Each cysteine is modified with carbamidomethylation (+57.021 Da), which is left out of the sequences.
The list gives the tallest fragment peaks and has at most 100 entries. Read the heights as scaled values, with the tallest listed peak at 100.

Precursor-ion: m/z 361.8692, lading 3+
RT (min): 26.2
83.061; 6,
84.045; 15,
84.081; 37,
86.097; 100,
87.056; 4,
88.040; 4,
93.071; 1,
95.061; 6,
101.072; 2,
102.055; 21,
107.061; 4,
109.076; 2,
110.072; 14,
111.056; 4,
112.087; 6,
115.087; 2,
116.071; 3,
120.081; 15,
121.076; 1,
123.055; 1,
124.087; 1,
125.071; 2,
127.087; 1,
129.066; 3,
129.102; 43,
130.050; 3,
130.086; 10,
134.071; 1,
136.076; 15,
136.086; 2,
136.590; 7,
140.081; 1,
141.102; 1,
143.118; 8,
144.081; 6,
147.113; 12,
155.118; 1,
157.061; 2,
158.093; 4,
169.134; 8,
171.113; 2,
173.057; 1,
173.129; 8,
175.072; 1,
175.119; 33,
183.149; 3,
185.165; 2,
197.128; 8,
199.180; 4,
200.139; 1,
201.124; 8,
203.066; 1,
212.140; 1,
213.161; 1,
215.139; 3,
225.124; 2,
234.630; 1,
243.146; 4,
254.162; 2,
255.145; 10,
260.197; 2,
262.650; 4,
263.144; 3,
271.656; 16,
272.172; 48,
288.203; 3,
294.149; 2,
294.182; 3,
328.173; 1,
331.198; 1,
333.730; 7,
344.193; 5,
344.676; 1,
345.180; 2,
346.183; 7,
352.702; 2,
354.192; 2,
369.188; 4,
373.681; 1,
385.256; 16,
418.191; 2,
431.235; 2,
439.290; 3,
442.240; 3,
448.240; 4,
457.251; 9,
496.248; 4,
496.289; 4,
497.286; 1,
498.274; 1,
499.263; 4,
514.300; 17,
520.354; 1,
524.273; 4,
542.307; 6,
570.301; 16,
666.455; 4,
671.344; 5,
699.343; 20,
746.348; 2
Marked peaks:
m/z 175.119: y(1)
m/z 272.172: y(2)
m/z 136.590: y(2) 2+
m/z 385.256: y(3)
m/z 514.300: y(4)
m/z 457.251: y(8) 2+
m/z 171.113: b(2)
m/z 442.240: b(4)
m/z 499.263: b(5)
m/z 570.301: b(6)
m/z 699.343: b(7)
m/z 158.093: y(1)-NH3
m/z 254.162: y(2)-H2O
m/z 255.145: y(2)-NH3
m/z 496.289: y(4)-H2O
m/z 448.240: y(8)-H2O 2+
m/z 143.118: a(2)
m/z 542.307: a(6)
m/z 671.344: a(7)
m/z 101.072: internal GA-CO
m/z 129.066: internal GA
m/z 173.057: internal DG
m/z 84.045: imm(E-H2O)
m/z 86.097: imm(L/I)
m/z 88.040: imm(D)
m/z 102.055: imm(E)
m/z 112.087: imm(R-NH3)
Peptide candidates:
1) GLRDGAELPR (confidence 0.99)
Mods: none; Molecular formula: C45H78N16O15; Mass error: +2.3 ppm; From protein: NF-kappa-B inhibitor-interacting Ras-like protein 2 (NKIRAS2, Q9NYR9); Position in protein: 64-73; Protein's organism: Homo sapiens; Observed mass: 1082.586 Da

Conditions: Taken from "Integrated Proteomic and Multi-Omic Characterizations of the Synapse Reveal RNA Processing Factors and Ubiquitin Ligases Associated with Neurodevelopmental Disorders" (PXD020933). Species in the dataset: Homo sapiens and Mus musculus. The protease used was trypsin. How were the spectra acquired? On Q Exactive, using HCD.